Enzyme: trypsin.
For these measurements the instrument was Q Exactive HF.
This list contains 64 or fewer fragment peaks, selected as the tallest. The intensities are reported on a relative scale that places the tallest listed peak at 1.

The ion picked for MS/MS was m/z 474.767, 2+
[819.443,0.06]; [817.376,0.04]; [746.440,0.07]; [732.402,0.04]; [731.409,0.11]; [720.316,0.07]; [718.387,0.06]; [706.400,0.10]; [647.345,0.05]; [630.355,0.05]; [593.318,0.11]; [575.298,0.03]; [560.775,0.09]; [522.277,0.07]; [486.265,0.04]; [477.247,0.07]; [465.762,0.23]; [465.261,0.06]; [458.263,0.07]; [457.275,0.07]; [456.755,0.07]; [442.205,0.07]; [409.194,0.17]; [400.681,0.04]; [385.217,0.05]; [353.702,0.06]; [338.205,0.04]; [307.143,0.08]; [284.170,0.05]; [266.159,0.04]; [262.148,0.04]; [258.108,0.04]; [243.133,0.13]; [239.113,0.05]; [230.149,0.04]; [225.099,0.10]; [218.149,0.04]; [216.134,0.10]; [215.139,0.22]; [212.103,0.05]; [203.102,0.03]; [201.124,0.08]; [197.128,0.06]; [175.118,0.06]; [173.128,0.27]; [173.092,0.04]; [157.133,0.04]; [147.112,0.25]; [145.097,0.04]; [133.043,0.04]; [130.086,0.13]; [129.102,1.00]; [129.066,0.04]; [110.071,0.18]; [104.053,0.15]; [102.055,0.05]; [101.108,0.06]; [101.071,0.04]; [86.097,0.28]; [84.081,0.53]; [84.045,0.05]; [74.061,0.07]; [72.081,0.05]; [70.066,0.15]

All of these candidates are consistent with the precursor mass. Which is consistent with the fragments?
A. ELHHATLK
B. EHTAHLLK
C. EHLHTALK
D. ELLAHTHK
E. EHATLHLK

Option D. Matched b and y ions by option: 4 for A, 1 for B, 1 for C, 8 for D and 1 for E.

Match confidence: 0.99
Peak annotations:
74.061 Imm-T
84.045 Imm-E-H2O
84.081 Imm-K-NH3
86.097 Imm-L/I
101.108 Imm-K
102.055 a1
110.071 Imm-H
129.102 y1-H2O
130.086 y1-NH3
147.112 y1
215.139 a2
243.133 b2
266.159 y2-H2O
284.170 y2
338.205 b3-H2O
353.702 y6 2+
385.217 y3
465.762 precursor-H2O 2+
522.277 y4
575.298 y5-H2O
593.318 y5
647.345 b6-H2O
706.400 y6